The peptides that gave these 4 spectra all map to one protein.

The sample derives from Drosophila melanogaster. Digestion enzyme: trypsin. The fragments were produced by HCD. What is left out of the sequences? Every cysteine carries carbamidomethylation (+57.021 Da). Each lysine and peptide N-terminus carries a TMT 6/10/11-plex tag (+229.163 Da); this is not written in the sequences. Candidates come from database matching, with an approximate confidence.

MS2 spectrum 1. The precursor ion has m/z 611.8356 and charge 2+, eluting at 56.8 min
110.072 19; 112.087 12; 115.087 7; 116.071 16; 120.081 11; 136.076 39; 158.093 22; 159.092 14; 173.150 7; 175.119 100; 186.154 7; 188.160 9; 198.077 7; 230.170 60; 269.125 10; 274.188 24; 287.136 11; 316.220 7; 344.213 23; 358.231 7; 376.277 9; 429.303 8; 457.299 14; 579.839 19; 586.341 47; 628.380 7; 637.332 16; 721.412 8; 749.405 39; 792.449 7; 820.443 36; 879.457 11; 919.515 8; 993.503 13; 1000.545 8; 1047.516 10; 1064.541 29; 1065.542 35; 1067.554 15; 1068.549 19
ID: NLEYAVER [firm, 99%]
Ion assignments: y1 at 175.119, cleaved tag at 230.170, b3 at 586.341, b4 at 749.405, immonium Y at 136.076, b5 at 820.443, b1 at 344.213, y1-NH3 at 158.093, y5 at 637.332, b2 at 457.299, immonium R-NH3 at 112.087, y7 at 879.457, y2-NH3 at 287.136, a2 at 429.303, a4 at 721.412, b6 at 919.515, a1 at 316.220, a5 at 792.449

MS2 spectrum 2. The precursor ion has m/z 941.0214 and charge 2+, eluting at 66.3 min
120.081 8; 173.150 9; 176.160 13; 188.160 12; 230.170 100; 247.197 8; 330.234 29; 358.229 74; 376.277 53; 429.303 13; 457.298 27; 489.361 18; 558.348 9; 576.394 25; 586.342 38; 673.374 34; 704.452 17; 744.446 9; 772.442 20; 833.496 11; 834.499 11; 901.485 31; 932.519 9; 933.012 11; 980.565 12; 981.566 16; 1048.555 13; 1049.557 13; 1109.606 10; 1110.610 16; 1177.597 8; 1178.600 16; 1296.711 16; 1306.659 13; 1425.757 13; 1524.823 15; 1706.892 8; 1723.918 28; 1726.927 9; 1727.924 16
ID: QVESVEFEQSLK [firm, 99%]
Ion assignments: cleaved tag at 230.170, b1 at 358.229, y1 at 376.277, b3 at 586.342, b4 at 673.374, b6 at 901.485, a1 at 330.234, b2 at 457.298, y3 at 576.394, b5 at 772.442, y2 at 489.361, y4 at 704.452, a2 at 429.303, b7+i at 1049.557, b7 at 1048.555, y6 at 980.565, y5+i at 834.499, y5 at 833.496, y7 at 1109.606, a3 at 558.348, a5 at 744.446, p-NH3²⁺ at 932.519, immonium F at 120.081, b8 at 1177.597

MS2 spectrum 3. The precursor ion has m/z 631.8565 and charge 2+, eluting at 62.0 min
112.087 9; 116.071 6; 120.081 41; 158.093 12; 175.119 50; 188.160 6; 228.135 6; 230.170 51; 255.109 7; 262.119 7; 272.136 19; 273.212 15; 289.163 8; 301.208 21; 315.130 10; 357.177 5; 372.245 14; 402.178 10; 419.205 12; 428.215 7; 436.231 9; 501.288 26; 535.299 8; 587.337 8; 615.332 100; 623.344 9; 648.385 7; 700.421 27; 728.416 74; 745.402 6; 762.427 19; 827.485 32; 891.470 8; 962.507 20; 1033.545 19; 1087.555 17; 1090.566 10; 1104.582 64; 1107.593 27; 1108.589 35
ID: AAENLVFNR [firm, 99%]
Ion assignments: b4 at 615.332, b5 at 728.416, cleaved tag at 230.170, y1 at 175.119, immonium F at 120.081, b6 at 827.485, a5 at 700.421, b3 at 501.288, b1 at 301.208, y8 at 962.507, y6 at 762.427, y2-NH3 at 272.136, a1 at 273.212, b2 at 372.245, y3-NH3 at 419.205, y1-NH3 at 158.093, internal-AEN at 315.130, y3 at 436.231, immonium R-NH3 at 112.087, p-NH3²⁺ at 623.344, y4 at 535.299, y7 at 891.470, a4 at 587.337, y2 at 289.163, internal-AENL at 428.215, y5 at 648.385, internal-FN at 262.119, y6-NH3 at 745.402, internal-NL at 228.135, internal-ENL at 357.177

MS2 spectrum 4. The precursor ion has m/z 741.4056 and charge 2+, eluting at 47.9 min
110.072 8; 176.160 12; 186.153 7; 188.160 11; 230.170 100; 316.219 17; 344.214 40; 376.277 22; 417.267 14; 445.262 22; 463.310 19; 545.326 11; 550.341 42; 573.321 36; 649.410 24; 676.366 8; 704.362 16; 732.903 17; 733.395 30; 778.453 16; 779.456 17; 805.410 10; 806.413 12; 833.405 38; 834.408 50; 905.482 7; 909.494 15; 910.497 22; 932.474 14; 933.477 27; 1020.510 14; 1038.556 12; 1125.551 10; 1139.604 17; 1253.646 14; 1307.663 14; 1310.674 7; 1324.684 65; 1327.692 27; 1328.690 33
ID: NTQMEVSSK [firm, 99%]
Ion assignments: cleaved tag at 230.170, y3 at 550.341, b1 at 344.214, b5 at 833.405, b3 at 573.321, y4 at 649.410, b2 at 445.262, y1 at 376.277, y2 at 463.310, a1 at 316.219, b4 at 704.362, y5 at 778.453, y6 at 909.494, b6 at 932.474, a2 at 417.267, a3 at 545.326, a5 at 805.410, a4 at 676.366

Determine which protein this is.
EG:100G10.7 protein (Spg7, O76867).

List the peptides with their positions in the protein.
NTQMEVSSK (569-577), NLEYAVER (578-585), AAENLVFNR (668-676), QVESVEFEQSLK (797-808).

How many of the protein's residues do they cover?
A total of 38 of 819 residues (5%).